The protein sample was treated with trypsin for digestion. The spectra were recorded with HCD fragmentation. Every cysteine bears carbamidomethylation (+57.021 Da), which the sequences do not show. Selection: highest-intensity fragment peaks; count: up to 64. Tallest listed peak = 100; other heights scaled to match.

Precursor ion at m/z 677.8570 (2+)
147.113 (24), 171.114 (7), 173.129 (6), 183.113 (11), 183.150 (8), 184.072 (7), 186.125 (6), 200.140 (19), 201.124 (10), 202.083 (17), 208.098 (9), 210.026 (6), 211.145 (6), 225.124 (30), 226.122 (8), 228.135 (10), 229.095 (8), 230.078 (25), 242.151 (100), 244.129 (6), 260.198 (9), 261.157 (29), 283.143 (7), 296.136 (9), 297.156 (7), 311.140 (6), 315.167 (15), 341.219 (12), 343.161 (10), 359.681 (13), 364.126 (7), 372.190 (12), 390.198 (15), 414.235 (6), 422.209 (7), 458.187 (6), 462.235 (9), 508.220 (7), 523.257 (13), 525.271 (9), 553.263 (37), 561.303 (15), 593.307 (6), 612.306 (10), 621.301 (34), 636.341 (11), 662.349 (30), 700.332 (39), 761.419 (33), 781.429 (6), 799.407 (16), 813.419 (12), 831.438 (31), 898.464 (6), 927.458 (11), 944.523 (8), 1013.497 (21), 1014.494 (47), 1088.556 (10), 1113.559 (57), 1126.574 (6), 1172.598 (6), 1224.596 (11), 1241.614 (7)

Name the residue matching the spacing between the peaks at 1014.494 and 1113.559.
The gap comes to 99.065. The residue that fits is valine (V), residue mass 99.068.

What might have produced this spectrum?
IQVSNIFYENK, near certain, 99%

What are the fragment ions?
{"147.11": "y1", "184.07": "int(SN-18)", "200.14": "int(QV-28)", "202.08": "int(SN)", "225.12": "b2-17", "228.14": "int(QV)", "242.15": "b2", "244.13": "y2-17", "261.16": "y2", "283.14": "int(FY-28)", "297.16": "int(QVS-18)", "311.14": "int(FY)", "315.17": "int(QVS)", "341.22": "b3", "372.19": "y3-18", "390.20": "y3", "414.24": "int(VSNI)", "462.24": "int(SNIF)", "525.27": "b5-17", "553.26": "y4", "612.31": "y10-18^2+", "700.33": "y5", "813.42": "y6", "927.46": "y7", "1014.49": "y8", "1113.56": "y9", "1224.60": "y10-17", "1241.61": "y10"}
Likely co-fragmented peptide: SAHPDIPIIGGNVVTSQQAK (3+, m/z 678.04): b3 296.14, y5 561.30, b6 621.30, y6 662.35, y7 761.42, b8 831.44, b9 944.52